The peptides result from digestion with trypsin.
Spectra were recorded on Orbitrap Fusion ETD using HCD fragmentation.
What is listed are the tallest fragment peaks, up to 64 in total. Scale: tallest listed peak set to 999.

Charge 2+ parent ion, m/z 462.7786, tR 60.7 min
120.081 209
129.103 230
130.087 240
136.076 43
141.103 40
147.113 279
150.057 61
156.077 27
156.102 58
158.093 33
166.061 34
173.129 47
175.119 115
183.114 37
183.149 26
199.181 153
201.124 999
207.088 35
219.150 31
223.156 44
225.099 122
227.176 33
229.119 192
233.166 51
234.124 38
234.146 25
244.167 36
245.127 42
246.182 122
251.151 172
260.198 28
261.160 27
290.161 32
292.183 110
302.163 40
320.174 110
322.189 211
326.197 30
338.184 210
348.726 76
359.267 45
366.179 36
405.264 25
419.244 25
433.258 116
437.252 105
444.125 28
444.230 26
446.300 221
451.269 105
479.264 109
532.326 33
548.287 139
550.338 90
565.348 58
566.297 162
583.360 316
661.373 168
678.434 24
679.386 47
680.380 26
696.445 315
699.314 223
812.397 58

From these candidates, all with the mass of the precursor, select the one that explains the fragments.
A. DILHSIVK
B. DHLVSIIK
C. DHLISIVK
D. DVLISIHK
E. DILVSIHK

Answer: A
Series b and y, matched ions: 13 for A, 4 for B, 9 for C, 2 for D and 7 for E.

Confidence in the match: 99%
Peak labels:
* 129.103 = y1-H2O
* 130.087 = y1-NH3
* 147.113 = y1
* 199.181 = internal IL-CO
* 201.124 = a2
* 207.088 = internal HS-H2O
* 223.156 = internal LH-CO
* 225.099 = internal HS
* 227.176 = internal IL
* 229.119 = b2
* 246.182 = y2
* 251.151 = internal LH
* 292.183 = y5²⁺
* 320.174 = internal LHS-H2O
* 338.184 = internal LHS
* 348.726 = y6²⁺
* 359.267 = y3
* 405.264 = y7²⁺
* 437.252 = internal HSIV
* 446.300 = y4
* 451.269 = a4
* 479.264 = b4
* 548.287 = b5-H2O
* 565.348 = y5-H2O
* 566.297 = b5
* 583.360 = y5
* 661.373 = b6-H2O
* 678.434 = y6-H2O
* 679.386 = b6
* 696.445 = y6